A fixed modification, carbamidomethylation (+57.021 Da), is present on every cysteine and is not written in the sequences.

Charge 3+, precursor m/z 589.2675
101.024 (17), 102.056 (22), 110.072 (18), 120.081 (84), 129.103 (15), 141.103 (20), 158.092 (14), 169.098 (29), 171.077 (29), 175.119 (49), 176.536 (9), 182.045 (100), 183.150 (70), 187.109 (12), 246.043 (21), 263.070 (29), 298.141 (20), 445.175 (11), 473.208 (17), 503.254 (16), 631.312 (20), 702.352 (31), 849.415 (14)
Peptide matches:
  DM(+15.99)PIPAEM(+15.99)FAQQAER - secure
Modifications: oxidation on M2 and oxidation on M8 | Formula: C74H116N20O26S2 | Monoisotopic mass: 1764.7811 Da | Mass error: -0.2 ppm | Share of listed intensity explained: 56% | Bonds covered: 7 of 14 | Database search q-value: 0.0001 | Source protein: Trigger factor (tig, Q0KBK5) | Taxon: Cupriavidus necator
Assignments:
| m/z | ion |
|---|---|
| 120.081 | F immonium |
| 175.119 | y1 |
| 702.352 | y6 |
| 169.098 | PA internal |
| 263.070 | b2 |
| 102.056 | E immonium |
| 298.141 | PAE internal |
| 141.103 | PA-CO internal |
| 631.312 | y5 |
| 473.208 | b4 |
| 503.254 | y4 |
| 849.415 | y7 |
| 158.092 | y1-NH3 |
| 445.175 | PAEM(+15.99) internal |

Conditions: Organism(s): Cupriavidus necator H16. Digested with trypsin. Instrument: Q Exactive HF. Fragment m/z values are singly charged equivalents where a charge could be assigned, and as recorded otherwise.